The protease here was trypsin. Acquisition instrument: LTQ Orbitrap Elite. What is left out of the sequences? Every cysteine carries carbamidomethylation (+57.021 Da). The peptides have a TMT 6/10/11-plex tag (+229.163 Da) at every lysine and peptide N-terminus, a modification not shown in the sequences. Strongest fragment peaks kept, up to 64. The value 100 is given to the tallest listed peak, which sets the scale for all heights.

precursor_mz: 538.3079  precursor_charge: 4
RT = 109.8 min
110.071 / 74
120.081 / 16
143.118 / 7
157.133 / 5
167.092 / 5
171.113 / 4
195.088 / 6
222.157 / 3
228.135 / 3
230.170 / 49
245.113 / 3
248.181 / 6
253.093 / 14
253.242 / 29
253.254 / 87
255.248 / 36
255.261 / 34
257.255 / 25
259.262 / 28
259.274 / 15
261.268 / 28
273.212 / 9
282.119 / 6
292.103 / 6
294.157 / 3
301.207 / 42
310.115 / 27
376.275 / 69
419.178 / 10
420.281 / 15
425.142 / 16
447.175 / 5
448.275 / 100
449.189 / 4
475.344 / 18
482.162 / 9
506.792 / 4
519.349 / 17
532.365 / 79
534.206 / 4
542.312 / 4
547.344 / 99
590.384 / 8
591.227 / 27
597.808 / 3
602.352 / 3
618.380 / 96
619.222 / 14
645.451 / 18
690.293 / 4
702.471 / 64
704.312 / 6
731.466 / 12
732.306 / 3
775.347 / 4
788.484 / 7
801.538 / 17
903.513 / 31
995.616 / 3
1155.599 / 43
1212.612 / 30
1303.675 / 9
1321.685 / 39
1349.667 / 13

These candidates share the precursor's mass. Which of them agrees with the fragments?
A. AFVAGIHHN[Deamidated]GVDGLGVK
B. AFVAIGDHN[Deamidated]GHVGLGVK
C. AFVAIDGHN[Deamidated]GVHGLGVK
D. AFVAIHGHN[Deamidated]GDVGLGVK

Option B: AFVAIGDHN[Deamidated]GHVGLGVK. Matches (b and y ions) = 10 for A, 17 for B, 14 for C and 12 for D.

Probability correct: 98%
Ions assigned: 376.275 -> y1 +K; 475.344 -> y2 +V; 532.365 -> y3 +G; 645.451 -> y4 +L; 702.471 -> y5 +G; 801.538 -> y6 +V; 995.616 -> y8 +GH; 301.207 -> b1 +A; 448.275 -> b2 +F; 547.344 -> b3 +V; 618.380 -> b4 +A; 731.466 -> b5 +I; 788.484 -> b6 +G; 903.513 -> b7 +D; 1155.599 -> b9 +HN[Deamidated]; 1212.612 -> b10 +G; 1349.667 -> b11 +H; 597.808 -> b10-H2O++; 273.212 -> a1; 420.281 -> a2; 519.349 -> a3; 590.384 -> a4; 1321.685 -> a11; 143.118 -> int(VA-CO); 167.092 -> int(GH-CO); 171.113 -> int(VA); 195.088 -> int(GH); 228.135 -> int(GLG); 253.093 -> int(DH); 294.157 -> int(GHV); 310.115 -> int(GDH); 425.142 -> int(GDHN[Deamidated]); 447.175 -> int(HN[Deamidated]GH); 110.071 -> Imm-H; 120.081 -> Imm-F; 230.170 -> whole tag